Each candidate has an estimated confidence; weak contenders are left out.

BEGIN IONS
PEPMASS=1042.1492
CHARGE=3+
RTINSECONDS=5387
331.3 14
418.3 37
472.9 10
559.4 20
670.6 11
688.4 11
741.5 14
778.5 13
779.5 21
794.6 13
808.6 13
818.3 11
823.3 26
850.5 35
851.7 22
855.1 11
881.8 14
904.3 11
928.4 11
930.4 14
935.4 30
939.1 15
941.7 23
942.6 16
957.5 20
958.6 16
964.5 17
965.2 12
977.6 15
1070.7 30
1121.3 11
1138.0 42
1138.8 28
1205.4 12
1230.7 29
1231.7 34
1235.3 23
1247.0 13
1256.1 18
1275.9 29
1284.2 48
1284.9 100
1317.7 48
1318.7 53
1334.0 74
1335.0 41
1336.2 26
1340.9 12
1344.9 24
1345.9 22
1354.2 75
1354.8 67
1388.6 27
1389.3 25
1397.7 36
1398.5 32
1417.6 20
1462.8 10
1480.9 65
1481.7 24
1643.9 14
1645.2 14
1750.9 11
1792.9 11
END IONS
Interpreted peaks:
- y3, 331.3
- y4, 418.3
- y7, 779.5
- y13 2+, 823.3
- b7, 850.5
- b7 isotope, 851.7
- b15 2+, 904.3
- y19 2+, 1138.0
- y10, 1231.7
- y11, 1318.7
- b22 2+, 1354.2
- b23 2+, 1397.7
- y24 2+, 1417.6
- b13, 1480.9
- b14, 1643.9
ID: YKPFSQVPTGEVFYYSC[Carbamidomethyl]EYN[Deamidated]FVSPSK - 0.35; or YKPFSQ[Deamidated]VPTGEVFYYSC[Carbamidomethyl]EYNFVSPSK - 0.20; or none of these - 0.45
Measured neutral mass: 3123.426 Da

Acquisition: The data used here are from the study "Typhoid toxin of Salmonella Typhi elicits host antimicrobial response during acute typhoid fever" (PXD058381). Material from Homo sapiens was analysed. Sample conditions: material: blood plasma, immunodepleted of 14 abundant proteins. Peptides were generated by digestion with trypsin. Fragmentation was carried out by CID, with LTQ Orbitrap Elite as the instrument. The fragment scans are low resolution (about ±0.5 m/z).